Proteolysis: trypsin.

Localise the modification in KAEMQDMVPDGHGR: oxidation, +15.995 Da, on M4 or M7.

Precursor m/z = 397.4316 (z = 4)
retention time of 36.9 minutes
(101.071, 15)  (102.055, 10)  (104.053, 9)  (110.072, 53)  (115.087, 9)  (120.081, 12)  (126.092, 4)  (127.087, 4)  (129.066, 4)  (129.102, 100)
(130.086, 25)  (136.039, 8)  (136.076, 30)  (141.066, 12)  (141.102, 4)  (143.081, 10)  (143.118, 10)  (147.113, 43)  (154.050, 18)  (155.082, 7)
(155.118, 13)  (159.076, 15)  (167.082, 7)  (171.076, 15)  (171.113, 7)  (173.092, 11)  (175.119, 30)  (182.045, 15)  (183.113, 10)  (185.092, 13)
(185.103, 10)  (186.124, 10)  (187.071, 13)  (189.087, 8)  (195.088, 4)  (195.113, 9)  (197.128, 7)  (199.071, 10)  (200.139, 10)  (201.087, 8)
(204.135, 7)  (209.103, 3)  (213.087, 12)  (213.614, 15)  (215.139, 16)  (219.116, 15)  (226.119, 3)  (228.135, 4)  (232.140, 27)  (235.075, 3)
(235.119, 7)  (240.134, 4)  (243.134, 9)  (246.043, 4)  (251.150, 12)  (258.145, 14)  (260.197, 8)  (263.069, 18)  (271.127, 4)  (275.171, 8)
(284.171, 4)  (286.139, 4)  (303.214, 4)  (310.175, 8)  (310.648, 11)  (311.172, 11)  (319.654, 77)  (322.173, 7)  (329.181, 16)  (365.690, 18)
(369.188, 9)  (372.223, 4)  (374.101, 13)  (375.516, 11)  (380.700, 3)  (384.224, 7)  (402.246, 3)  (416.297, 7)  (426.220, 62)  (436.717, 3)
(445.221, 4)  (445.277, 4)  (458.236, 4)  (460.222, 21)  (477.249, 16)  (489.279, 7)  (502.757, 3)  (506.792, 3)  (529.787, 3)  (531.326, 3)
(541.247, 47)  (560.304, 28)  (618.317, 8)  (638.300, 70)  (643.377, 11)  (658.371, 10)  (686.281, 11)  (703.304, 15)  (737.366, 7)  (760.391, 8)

Compatible with b4 at 460.222 and b6 at 703.304: M7. Not compatible: M4. With the modification at M7, the peptide reads KAEMQDM(+15.99)VPDGHGR.

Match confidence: near certain, 99%
Ions assigned: immonium Q = 101.07, immonium E = 102.06, immonium M = 104.05, immonium H = 110.07, y1 = 175.12, b2-NH3 = 183.11, y3²⁺ = 185.10, b2 = 200.14, y4²⁺ = 213.61, y2 = 232.14, y5²⁺ = 271.13, y6-H2O²⁺ = 310.65, b3-H2O = 311.17, y6²⁺ = 319.65, b3 = 329.18, y7²⁺ = 369.19, y4 = 426.22, b4 = 460.22, y5 = 541.25, y6 = 638.30, b6-NH3 = 686.28, b6 = 703.30, y7 = 737.37